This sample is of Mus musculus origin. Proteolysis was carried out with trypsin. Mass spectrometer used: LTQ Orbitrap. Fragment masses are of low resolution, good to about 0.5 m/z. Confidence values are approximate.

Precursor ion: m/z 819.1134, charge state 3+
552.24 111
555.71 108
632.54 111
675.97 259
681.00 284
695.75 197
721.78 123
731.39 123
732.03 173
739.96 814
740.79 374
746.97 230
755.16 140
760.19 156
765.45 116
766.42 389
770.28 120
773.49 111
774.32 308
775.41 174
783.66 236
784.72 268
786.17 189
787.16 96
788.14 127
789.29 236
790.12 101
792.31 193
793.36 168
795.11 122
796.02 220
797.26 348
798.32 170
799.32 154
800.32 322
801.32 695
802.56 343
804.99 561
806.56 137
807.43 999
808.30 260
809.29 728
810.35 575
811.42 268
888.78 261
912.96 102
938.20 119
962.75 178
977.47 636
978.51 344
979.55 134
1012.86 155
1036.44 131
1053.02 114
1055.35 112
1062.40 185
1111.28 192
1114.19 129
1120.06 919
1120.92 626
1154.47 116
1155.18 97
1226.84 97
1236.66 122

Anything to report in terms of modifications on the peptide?
No, none.

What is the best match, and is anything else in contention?
ARGPGLEKTGVAVNKPAEFTVDAK
Assignment confidence: 99%

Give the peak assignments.
y7 809.29
y9 977.47
y15(2+) 773.49
b6 552.24
b13 1236.66
b14(2+) 675.97
b15(2+) 739.96
b22(2+) 1120.06
b23(2+) 1155.18
b8-NH3 or y7-NH3 792.31
y9 M+1 978.51

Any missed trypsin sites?
After R2 and K8; 2 in total.

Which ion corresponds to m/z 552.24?
For m/z 552.24, the assignment is b6: the first 6 residues (ARGPGL), charge 1+.

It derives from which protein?
Filamin-A (Flna, Q8BTM8), residues 677 to 700.

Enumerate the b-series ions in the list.
b6, b13, b14, b15, b22 and b23.